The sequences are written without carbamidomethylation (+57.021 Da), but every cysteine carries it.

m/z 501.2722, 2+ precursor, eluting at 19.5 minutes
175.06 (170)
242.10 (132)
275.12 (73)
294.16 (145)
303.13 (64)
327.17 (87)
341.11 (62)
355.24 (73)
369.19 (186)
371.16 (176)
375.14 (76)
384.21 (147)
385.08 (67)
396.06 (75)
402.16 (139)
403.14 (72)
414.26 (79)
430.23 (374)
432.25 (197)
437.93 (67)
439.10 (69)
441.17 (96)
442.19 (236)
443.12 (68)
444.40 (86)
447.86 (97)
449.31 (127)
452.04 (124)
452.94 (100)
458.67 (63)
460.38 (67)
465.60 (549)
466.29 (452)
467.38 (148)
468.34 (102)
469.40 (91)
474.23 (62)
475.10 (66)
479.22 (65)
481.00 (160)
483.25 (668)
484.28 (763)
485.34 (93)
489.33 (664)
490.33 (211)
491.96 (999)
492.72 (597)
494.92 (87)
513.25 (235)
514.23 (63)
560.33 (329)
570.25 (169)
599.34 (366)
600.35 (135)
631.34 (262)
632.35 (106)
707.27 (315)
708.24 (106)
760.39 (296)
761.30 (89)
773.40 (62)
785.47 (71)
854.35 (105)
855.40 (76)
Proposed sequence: AAVEAAGGTVR 99%
Modified residues: none
Molecular formula: C41H72N14O15
Theoretical neutral mass: 1000.5302 Da
Intensity explained: 44%
Backbone bonds with an ion: 9 of 10
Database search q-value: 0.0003
Measured neutral mass: 1000.530 Da
Stretches of unproven order: T9-V10
Annotated peaks:
175.06: y1
242.10: b3
371.16: b4
375.14: y3
430.23: y9 2+
432.25: y4
442.19: b5
443.12: b5 iso1
465.60: y10 2+
489.33: y5
490.33: y5 iso1
491.96: parent-H2O 2+
513.25: b6
514.23: b6 iso1
560.33: y6
570.25: b7
631.34: y7
632.35: y7 iso1
760.39: y8
761.30: y8 iso1

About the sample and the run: Protease used: trypsin. MS/MS fragmentation: CID. Fragments were measured at unit resolution, so match them within 0.5 m/z.